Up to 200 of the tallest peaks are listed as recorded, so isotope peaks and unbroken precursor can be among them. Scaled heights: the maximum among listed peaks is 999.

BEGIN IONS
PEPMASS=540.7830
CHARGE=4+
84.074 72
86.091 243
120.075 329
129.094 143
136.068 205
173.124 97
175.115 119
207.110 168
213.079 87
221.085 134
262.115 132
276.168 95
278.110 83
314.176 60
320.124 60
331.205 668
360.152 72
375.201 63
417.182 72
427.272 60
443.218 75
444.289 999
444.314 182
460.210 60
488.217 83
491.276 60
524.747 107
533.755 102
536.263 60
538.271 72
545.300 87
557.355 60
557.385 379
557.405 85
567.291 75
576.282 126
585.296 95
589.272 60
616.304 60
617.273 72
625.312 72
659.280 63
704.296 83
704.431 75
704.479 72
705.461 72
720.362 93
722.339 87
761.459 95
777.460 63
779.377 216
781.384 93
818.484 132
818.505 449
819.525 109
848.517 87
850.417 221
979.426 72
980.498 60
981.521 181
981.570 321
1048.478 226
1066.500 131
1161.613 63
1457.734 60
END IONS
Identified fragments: 331.21 y3 +GVR; 444.29 y4 +L; 557.39 y5 +L; 761.46 y7 +GF; 818.48 y8 +G; 981.57 y9 +Y; 491.28 y9^2; 722.34 b6; 779.38 b7 +G; 850.42 b8 +A; 1066.50 b10 +ES; 533.76 b10^2; 314.18 y3-NH3; 427.27 y4-NH3; 1048.48 b10-H2O; 524.75 b10-H2O^2; 207.11 a2; 320.12 internal-DFG; 375.20 internal-GGFL; 488.22 internal-PDFGA
Interpretation: SFKPDFGAESIYGGFLLGVR
P(correct): 99%
Mods: none; Precursor error: -1.0 ppm; Intensity explained: 47%; Bonds covered: 10 of 19; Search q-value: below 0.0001; From protein: Coatomer subunit beta' (COPB2, P35606); Protein positions: 423-442; Protein's organism: Homo sapiens

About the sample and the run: The sample originates from Homo sapiens. Sample conditions: strain: TIG-120; material: dermal fibroblast cells. Digestion was done with trypsin. The experiment used TripleTOF 5600 as its mass spectrometer.